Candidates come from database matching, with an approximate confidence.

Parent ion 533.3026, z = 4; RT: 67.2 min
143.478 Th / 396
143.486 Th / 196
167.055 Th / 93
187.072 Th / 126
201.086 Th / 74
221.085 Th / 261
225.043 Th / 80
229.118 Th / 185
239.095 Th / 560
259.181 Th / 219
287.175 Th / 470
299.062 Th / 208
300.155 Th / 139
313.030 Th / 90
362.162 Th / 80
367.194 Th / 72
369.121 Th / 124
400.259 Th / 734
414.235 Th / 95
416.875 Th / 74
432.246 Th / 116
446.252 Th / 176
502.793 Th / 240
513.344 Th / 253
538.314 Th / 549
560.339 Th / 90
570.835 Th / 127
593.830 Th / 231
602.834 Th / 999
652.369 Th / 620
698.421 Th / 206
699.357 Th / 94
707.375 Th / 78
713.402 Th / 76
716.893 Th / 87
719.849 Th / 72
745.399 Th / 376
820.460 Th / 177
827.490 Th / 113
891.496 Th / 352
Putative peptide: [+26.0157]-FLILQGEVEAIALM[+15.9949]KPTSK (prob. 0.85); alternatively another sequence or form (prob. 0.15)
Theoretical neutral mass: 2129.1806 Da
Mass error: +0.3 ppm
Share of listed intensity explained: 73%
Bond coverage: 14 of 18
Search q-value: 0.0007
From protein: Chromosome condensation protein dpy-27 (dpy-27, P48996)
Protein positions: 234-252
Measured neutral mass: 2129.181 Da
Order not fixed by the main ion series: F1-L2, P16-K19
Annotated peaks: 602.834 is y11(2+) | 400.259 is b3 | 652.369 is y12(2+) | 538.314 is y10(2+) | 287.175 is b2 | 745.399 is y14(2+) | 891.496 is y8 | 513.344 is b4 | 502.793 is y9(2+) | 593.830 is y11-18(2+) | 259.181 is a2 | 698.421 is b6 | 229.118 is internal-EV | 820.460 is y7 | 446.252 is y8(2+) | 300.155 is internal-VEA | 570.835 is y11-64(2+) | 187.072 is internal-GE | 432.246 is y4 | 414.235 is y4-18 | 560.339 is y5 | 716.893 is y13(2+) | 707.375 is y6 | 713.402 is y14-64(2+) | 201.086 is internal-EA

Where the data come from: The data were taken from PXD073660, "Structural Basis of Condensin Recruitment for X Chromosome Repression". The sample under study is from Caenorhabditis elegans. Sample details: treatment: BS3 cross-linking; dose: 0.5 mM BS3; extract: in-gel trypsin digest of cross-linked bands. Proteolysis was carried out with trypsin. What were the spectra measured on? Orbitrap Ascend.